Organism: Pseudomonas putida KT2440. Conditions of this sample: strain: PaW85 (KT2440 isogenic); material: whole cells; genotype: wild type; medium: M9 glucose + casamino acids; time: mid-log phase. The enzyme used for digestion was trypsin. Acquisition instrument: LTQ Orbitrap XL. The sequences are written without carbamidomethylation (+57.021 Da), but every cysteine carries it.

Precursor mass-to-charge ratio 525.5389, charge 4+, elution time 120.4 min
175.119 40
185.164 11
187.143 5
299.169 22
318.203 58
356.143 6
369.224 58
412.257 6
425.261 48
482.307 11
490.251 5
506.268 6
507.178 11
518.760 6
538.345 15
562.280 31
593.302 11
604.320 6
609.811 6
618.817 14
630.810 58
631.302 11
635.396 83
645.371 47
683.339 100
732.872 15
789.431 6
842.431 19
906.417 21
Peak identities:
- 175.119: y(1)
- 318.203: y(5)^2+
- 425.261: y(3)
- 490.251: b(9)^2+
- 518.760: b(10)^2+
- 538.345: y(4)
- 562.280: b(11)^2+
- 609.811: b(12)-H2O^2+
- 618.817: b(12)^2+
- 635.396: y(5)
- 683.339: b(13)^2+
- 732.872: b(14)^2+
- 842.431: b(8)
Match: TALREAAEHGSLEVPLHLR (99%)
Mods: none; Chemical formula: C91H151N29O28; Bond coverage: 10 of 18; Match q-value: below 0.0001; From protein: Replication-associated recombination protein A (rarA, Q88FT0); Species: Pseudomonas putida